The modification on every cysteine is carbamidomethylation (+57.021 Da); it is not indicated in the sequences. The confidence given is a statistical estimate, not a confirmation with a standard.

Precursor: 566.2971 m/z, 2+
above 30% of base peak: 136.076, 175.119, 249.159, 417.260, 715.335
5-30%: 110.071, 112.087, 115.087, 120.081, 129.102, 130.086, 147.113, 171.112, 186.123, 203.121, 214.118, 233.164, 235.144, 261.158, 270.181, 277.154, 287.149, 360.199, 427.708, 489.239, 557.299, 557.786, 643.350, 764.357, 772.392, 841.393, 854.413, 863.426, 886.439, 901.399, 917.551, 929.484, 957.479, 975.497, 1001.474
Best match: LFRPEENAR
Conf.: 99%
Not ruled out: none close
Theoretical neutral mass: 1130.5833 Da; Precursor neutral mass: 1130.580 Da; Order taken from the database: L1-F2, P4-E5
Peak assignments:
imm. R-NH3	112.09
imm. F	120.08
y1	175.12
a2	233.16
b2	261.16
y3	360.20
b3	417.26
y7-NH3²⁺	427.71
y4	489.24
prec-H2O²⁺	557.30
prec-NH3²⁺	557.79
b5	643.35
y6	715.34
b6	772.39
y7-NH3	854.41
b7	886.44
a8	929.48
b8	957.48
y8-NH3	1001.47

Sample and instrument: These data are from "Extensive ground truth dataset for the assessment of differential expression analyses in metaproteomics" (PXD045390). Proteins were cut into peptides with trypsin. Instrument and fragmentation method: Orbitrap Exploris 480, HCD.